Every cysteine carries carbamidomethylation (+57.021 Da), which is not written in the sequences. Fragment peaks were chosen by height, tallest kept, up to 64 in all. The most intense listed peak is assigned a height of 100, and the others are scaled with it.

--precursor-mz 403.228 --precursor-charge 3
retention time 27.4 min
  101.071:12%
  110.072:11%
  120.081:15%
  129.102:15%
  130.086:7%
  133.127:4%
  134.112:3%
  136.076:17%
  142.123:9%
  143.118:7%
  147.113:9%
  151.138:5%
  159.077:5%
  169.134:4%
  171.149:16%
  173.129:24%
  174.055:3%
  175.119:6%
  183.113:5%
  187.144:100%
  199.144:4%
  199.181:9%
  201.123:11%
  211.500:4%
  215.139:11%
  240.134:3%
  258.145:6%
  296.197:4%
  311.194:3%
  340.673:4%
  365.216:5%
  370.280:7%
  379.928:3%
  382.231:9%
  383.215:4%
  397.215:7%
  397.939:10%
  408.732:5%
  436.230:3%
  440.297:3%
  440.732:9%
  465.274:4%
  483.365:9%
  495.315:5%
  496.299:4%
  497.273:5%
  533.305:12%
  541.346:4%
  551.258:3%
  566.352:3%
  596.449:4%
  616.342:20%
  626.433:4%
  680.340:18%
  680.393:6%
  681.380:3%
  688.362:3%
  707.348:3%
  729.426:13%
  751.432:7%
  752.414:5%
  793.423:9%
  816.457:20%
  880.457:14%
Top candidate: TILSLM[Oxidation]TREK (secure)
Theoretical neutral mass: 1206.6642 Da
Bond coverage: 6 of 9
Precursor neutral mass: 1206.662 Da
Order taken from the database: T1-I2, T7-E9
Ion assignments:
- 129.102: y1-H2O
- 130.086: y1-NH3
- 147.113: y1
- 187.144: a2
- 215.139: b2
- 258.145: y2-H2O
- 340.673: y5^2+
- 365.216: y6-CH4SO^2+
- 397.215: y6^2+
- 408.732: y7-CH4SO^2+
- 440.732: y7^2+
- 465.274: y8-CH4SO^2+
- 497.273: y8^2+
- 533.305: y4
- 616.342: y5-CH4SO
- 680.340: y5
- 729.426: y6-CH4SO
- 793.423: y6
- 816.457: y7-CH4SO
- 880.457: y7

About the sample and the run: Sample organism: Homo sapiens. Recorded for this sample: material: T lymphocyte nuclei; silac mix: resting vs IL-2 stimulated 5 min. Protease for the digest: trypsin. These are HCD spectra.